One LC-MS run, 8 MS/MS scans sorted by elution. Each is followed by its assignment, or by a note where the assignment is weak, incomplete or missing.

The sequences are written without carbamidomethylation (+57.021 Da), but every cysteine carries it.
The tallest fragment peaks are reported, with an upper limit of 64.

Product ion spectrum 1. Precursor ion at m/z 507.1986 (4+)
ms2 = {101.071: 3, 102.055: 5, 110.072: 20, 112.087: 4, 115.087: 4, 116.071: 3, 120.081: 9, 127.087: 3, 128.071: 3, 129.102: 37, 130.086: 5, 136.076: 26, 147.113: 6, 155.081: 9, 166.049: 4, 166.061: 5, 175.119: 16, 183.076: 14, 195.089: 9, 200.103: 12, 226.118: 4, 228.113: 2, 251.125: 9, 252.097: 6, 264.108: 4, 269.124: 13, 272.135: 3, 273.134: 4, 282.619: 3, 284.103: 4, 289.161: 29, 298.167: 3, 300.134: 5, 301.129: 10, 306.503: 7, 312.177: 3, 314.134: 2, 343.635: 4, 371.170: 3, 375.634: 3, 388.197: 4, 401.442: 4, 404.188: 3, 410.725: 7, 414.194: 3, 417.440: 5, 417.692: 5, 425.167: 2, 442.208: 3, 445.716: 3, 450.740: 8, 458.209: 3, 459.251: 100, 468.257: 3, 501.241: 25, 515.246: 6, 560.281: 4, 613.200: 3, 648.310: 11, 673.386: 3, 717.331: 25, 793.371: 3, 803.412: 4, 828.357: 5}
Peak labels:
mz,ion
175.119,y1 +R
298.167,y4++ +YRT
301.129,b2 +YH
289.161,y4-H2O++
410.725,y7-H3PO4++
459.251,y8-H3PO4++
560.281,y10-H3PO4++
282.619,b5-H3PO4++
273.134,a2
110.072,imm(H)
112.087,imm(R-NH3)
136.076,imm(Y)
ID: YHGHS[Phospho]M[Oxidation]SDPGVS[Phospho]YRTR
Estimated confidence: moderate, 65%
Other candidates: YHGHS[Phospho]M[Oxidation]SDPGVSYRT[Phospho]R (very weak, 15%); anything else (very weak, 20%)
Too few site-determining ions to place the modification firmly.

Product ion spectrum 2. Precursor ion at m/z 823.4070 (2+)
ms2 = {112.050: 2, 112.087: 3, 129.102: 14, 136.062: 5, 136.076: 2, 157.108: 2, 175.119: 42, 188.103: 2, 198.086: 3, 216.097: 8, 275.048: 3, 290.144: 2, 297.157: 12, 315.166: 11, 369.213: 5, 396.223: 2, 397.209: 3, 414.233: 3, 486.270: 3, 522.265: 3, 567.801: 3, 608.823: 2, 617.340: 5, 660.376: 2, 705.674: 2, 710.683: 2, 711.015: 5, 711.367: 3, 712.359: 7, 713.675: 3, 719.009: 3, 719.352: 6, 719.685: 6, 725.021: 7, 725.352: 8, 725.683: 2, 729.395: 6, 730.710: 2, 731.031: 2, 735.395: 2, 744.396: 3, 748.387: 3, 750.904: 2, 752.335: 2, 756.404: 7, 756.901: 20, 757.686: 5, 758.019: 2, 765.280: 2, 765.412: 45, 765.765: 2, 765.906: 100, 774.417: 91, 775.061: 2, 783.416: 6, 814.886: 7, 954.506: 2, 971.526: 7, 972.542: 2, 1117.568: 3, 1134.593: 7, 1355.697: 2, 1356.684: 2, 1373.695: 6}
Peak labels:
mz,ion
175.119,y1 +R
290.144,y2 +D
660.376,y5 +TIR
216.097,b2 +QS
315.166,b3 +V
414.233,b4 +V
157.108,y1-H2O
729.395,y6-H3PO4
971.526,y9-H3PO4
486.270,y9-H3PO4++
1134.593,y10-H3PO4
567.801,y10-H3PO4++
617.340,y11-H3PO4++
198.086,b2-H2O
297.157,b3-H2O
396.223,b4-H2O
397.209,b4-NH3
188.103,a2
774.417,prec-H3PO4++
814.886,prec-NH3++
112.087,imm(R-NH3)
136.076,imm(Y)
ID: QSVVYGGKS[Phospho]TIRDR
Estimated confidence: strong, 90%
Other candidates: QSVVYGGKST[Phospho]IRDR (very weak, 5%)
Too few site-determining ions to place the modification firmly.
Order not fixed by the main ion series: Q1-S2, Y5-S9, T10-R12

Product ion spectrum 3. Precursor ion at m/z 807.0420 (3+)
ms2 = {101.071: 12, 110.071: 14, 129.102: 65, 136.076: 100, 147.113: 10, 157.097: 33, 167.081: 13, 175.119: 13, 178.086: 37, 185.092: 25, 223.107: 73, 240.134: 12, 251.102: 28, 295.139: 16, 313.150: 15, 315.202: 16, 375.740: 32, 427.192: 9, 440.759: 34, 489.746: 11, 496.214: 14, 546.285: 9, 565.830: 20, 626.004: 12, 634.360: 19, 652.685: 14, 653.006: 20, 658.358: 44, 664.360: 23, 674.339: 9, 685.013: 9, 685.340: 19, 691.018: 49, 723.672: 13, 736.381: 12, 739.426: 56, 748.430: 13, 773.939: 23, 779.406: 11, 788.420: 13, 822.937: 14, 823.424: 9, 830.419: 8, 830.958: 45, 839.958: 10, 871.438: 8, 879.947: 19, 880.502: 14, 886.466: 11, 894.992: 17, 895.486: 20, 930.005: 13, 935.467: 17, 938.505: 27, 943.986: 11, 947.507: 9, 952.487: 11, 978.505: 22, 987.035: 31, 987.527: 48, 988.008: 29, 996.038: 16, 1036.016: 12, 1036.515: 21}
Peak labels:
mz,ion
147.113,y1 +K
315.202,y3 +PA
489.746,y8++
546.285,y9++ +I
788.420,y13++
723.672,y18+++
251.102,b2 +YS
129.102,y1-H2O
880.502,y8-H3PO4
440.759,y8-H3PO4++
565.830,y10-H3PO4++
634.360,y11-H3PO4++
674.339,y11-H2O++
739.426,y13-H3PO4++
779.406,y13-H2O++
879.947,y15-H3PO4++
943.986,y16-H3PO4++
1036.016,y18-H3PO4++
223.107,a2
295.139,internal-PSQ-H2O
313.150,internal-PSQ
427.192,internal-PSQN
101.071,imm(Q)
110.071,imm(H)
136.076,imm(Y)
1036.515,y18-H3PO4++ iso1
ID: YSPSQNS[Phospho]PIHHIPSRRS[Phospho]PAK
Estimated confidence: moderate, 75%
Other candidates: YSPSQNS[Phospho]PIHHIPS[Phospho]RRSPAK (very weak, 20%)
Too few site-determining ions to place the modification firmly.

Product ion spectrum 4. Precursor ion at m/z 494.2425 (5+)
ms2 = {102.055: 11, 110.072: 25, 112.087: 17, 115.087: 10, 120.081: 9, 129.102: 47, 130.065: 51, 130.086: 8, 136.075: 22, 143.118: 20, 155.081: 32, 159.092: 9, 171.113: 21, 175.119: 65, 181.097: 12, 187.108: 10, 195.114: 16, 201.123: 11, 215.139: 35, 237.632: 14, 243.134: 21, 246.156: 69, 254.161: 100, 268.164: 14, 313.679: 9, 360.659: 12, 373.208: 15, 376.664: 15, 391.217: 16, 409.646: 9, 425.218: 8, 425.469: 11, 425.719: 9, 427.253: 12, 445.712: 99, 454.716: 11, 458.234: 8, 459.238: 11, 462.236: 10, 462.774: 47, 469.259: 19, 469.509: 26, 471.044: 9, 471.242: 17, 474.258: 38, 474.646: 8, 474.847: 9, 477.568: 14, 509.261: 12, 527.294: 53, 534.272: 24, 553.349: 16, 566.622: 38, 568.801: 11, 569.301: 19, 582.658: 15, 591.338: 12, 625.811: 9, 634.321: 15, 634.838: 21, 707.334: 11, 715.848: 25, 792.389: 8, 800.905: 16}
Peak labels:
mz,ion
175.119,y1 +R
462.236,y8++
568.801,y10++ +GR
634.321,y11++ +M
715.848,y12++ +Y
477.568,y12+++
800.905,y14++ +GI
534.272,y14+++
566.622,y15+++ +P
254.161,b2 +RP
391.217,b3 +H
625.811,y11-NH3++
707.334,y12-NH3++
792.389,y14-NH3++
373.208,b3-H2O
187.108,b3-H2O++
474.258,b4-H3PO4
237.632,b4-H3PO4++
376.664,b6-H2O++
474.646,prec-H3PO4^5
268.164,internal-PGI
110.072,imm(H)
112.087,imm(R-NH3)
136.075,imm(Y)
474.847,prec-H3PO4^5 iso1
ID: RPHT[Phospho]PTPGIYMGRPTYGSSRR
Estimated confidence: strong, 95%
Other candidates: none close
Order not fixed by the main ion series: R1-P2, T4-T6, G8-I9, G12-R13, P14-R20

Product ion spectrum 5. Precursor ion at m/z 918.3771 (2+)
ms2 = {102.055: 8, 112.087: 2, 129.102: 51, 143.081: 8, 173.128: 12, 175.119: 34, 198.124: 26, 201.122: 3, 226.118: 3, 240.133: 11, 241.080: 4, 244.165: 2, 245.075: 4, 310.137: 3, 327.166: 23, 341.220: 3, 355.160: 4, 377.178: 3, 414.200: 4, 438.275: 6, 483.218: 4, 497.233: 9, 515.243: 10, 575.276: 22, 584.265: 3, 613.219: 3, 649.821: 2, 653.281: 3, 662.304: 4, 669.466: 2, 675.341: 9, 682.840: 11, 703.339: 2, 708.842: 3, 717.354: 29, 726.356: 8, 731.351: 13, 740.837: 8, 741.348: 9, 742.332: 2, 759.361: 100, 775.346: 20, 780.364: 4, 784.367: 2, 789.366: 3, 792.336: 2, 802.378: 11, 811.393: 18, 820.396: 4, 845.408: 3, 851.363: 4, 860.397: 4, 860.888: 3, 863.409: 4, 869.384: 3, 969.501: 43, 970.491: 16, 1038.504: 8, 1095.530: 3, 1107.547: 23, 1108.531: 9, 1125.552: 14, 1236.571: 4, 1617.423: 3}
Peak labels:
mz,ion
175.119,y1 +R
377.178,y3 +SD
575.276,y5 +PT
662.304,y6 +S
759.361,y7 +P
969.501,y9 +PI
740.837,y13++
613.219,b5
741.348,y7-H2O
742.332,y7-NH3
1125.552,y11-H3PO4
775.346,y14-H3PO4++
515.243,b5-H3PO4
869.384,prec-H3PO4++
102.055,imm(E)
112.087,imm(R-NH3)
ID: TSS[Phospho]KESS[Phospho]PIPSPTSDR
Estimated confidence: moderate, 80%
Other candidates: TSS[Phospho]KES[Phospho]SPIPSPTSDR (very weak, 10%)
Too few site-determining ions to place the modification firmly.

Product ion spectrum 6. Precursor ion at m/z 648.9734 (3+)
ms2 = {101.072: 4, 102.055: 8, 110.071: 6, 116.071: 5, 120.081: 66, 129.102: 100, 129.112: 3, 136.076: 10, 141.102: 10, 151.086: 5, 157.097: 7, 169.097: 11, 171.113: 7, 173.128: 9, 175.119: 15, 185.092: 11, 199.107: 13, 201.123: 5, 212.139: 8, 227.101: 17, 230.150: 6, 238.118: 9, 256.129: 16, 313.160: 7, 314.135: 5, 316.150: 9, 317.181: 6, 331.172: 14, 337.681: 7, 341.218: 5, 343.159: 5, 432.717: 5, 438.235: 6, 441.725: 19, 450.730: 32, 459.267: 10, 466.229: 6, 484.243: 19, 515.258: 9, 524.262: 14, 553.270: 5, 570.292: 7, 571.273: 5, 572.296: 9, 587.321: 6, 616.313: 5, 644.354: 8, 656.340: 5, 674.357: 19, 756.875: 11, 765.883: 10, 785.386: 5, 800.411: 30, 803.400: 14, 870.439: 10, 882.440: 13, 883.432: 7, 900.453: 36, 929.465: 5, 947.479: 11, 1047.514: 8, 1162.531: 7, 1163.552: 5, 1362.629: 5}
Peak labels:
mz,ion
175.119,y1 +R
343.159,y5++
230.150,b2 +KT
317.181,b3 +S
572.296,b6 +PAS
800.411,b8 +LD
947.479,b9 +F
331.172,y3-H3PO4
459.267,y4-H3PO4
587.321,y5-H3PO4
674.357,y6-H3PO4
337.681,y6-H3PO4++
803.400,y7-H3PO4
900.453,y8-H3PO4
450.730,y8-H3PO4++
1047.514,y9-H3PO4
524.262,y9-H3PO4++
1162.531,y10-H3PO4
765.883,y14-H3PO4++
212.139,b2-H2O
199.107,b4-NH3++
929.465,b9-H2O
616.313,prec-H3PO4+++
141.102,internal-PA-CO
157.097,internal-SP-CO
169.097,internal-PA
173.128,internal-SL-CO
185.092,internal-SP
201.123,internal-SL
227.101,internal-PE
238.118,internal-SPA-H2O
256.129,internal-SPA
314.135,internal-PES
316.150,internal-SLD
484.243,internal-PASLD
101.072,imm(Q)
102.055,imm(E)
120.081,imm(F)
129.112,imm(R)
ID: KTSPASLDFPESQKSS[Phospho]R
Estimated confidence: weak, 60%
Other candidates: KTSPASLDFPESQKS[Phospho]SR (weak, 40%)
Too few site-determining ions to place the modification firmly.

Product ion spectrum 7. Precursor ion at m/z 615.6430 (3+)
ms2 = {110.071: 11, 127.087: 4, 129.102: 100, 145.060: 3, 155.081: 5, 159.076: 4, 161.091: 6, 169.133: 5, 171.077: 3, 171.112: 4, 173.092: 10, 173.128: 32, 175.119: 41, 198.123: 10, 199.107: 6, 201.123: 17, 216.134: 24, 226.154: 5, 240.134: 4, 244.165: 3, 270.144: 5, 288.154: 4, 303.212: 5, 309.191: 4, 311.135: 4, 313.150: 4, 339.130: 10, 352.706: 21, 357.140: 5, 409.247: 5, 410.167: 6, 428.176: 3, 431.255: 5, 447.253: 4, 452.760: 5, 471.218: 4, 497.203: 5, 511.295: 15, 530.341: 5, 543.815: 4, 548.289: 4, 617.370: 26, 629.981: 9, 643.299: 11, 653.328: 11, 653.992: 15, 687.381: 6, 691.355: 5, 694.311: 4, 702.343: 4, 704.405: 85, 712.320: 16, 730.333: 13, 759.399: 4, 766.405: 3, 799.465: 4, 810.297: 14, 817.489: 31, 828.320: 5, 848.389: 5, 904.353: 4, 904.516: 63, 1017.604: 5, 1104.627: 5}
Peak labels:
mz,ion
175.119,y1 +R
303.212,y2 +K
530.341,y4 +NL
617.370,y5 +S
309.191,y5++
704.405,y6 +S
352.706,y6++
817.489,y7 +L
409.247,y7++
904.516,y8 +S
452.760,y8++
1017.604,y9 +I
1104.627,y10 +S
216.134,b2 +SK
828.320,b8
687.381,y6-NH3
799.465,y7-H2O
543.815,y10-H2O++
766.405,y15-H3PO4++
198.123,b2-H2O
199.107,b2-NH3
471.218,b5-H3PO4
643.299,b7-H3PO4
730.333,b8-H3PO4
810.297,b8-H2O
155.081,internal-AT-H2O
159.076,internal-AS
173.092,internal-AT
173.128,internal-SI-CO
201.123,internal-SI
270.144,internal-SIS-H2O
288.154,internal-SIS
ID: SKS[Phospho]DATASISLSSNLKR
Estimated confidence: moderate, 70%
Other candidates: SKSDAT[Phospho]ASISLSSNLKR (very weak, 20%)
Too few site-determining ions to place the modification firmly.

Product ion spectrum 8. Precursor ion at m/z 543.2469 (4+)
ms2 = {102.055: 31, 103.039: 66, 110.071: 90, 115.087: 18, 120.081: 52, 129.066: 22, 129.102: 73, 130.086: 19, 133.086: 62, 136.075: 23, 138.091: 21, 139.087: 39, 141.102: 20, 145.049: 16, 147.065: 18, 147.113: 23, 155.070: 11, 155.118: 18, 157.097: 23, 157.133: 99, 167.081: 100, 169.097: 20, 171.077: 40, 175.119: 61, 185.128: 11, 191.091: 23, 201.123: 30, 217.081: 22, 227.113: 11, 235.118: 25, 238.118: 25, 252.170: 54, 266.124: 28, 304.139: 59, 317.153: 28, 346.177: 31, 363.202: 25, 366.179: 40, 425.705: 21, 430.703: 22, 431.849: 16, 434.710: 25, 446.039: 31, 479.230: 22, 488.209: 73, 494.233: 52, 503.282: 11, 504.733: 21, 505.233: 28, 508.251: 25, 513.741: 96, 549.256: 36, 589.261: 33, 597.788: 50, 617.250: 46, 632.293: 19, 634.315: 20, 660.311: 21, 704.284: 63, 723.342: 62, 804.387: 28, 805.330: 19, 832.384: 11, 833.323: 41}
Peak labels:
mz,ion
175.119,y1 +R
508.251,y4 +GFE
723.342,y6 +SQ
430.703,y7++ +H
479.230,y8++ +P
366.179,b3 +DLH
494.233,b4 +Q
513.741,y9-H3PO4++
549.256,y10-H3PO4++
597.788,y11-H3PO4++
660.311,b6-H2O
201.123,a2
102.055,imm(E)
110.071,imm(H)
120.081,imm(F)
ID: DLHQPSLSPAS[Phospho]PHSQGFER
Estimated confidence: very strong, 99%
Other candidates: none close
Order not fixed by the main ion series: D1-H3, P5-S11, S14-Q15, G16-E18

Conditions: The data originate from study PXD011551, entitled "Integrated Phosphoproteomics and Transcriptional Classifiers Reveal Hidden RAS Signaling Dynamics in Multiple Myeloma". The analysed material came from Homo sapiens. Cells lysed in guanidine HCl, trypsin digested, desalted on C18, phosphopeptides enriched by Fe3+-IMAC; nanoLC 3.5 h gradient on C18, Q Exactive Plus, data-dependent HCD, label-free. Sample details: health: multiple myeloma; strain: AMO-1; extract: phosphopeptide enrichment (Fe3+-IMAC). The proteins underwent trypsin digestion. MS instrument: Q Exactive Plus | fragmentation: HCD.